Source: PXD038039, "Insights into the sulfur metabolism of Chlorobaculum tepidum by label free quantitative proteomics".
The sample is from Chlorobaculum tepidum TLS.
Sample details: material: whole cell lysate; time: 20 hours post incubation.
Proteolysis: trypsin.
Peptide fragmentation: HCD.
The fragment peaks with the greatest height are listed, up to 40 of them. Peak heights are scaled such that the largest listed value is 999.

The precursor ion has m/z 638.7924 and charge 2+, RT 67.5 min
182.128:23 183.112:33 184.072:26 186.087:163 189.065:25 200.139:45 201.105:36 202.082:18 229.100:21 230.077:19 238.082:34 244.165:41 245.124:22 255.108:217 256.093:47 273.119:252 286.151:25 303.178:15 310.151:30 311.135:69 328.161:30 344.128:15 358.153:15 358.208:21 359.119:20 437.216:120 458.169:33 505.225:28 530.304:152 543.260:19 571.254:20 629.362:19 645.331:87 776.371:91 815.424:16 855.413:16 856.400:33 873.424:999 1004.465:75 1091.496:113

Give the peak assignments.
{"303.178": "y2 +QR", "530.304": "y4 +NI", "645.331": "y5 +D", "776.371": "y6 +M", "873.424": "y7 +P", "437.216": "y7^2", "1004.465": "y8 +M", "1091.496": "y9 +S", "186.087": "b2 +AN", "273.119": "b3 +S", "286.151": "y2-17", "855.413": "y7-18", "856.400": "y7-17", "255.108": "b3-18", "256.093": "b3-17", "245.124": "a3", "184.072": "internal NS-18", "201.105": "internal MP-28", "202.082": "internal NS", "229.100": "internal MP", "230.077": "internal DN", "344.128": "internal PMD", "458.169": "internal PMDN", "571.254": "internal PMDNI"}

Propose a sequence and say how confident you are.
ANSMPMDNIQR
Confidence: firm

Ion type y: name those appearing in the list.
y2, y4, y5, y6, y7, y8 and y9.

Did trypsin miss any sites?
It has none.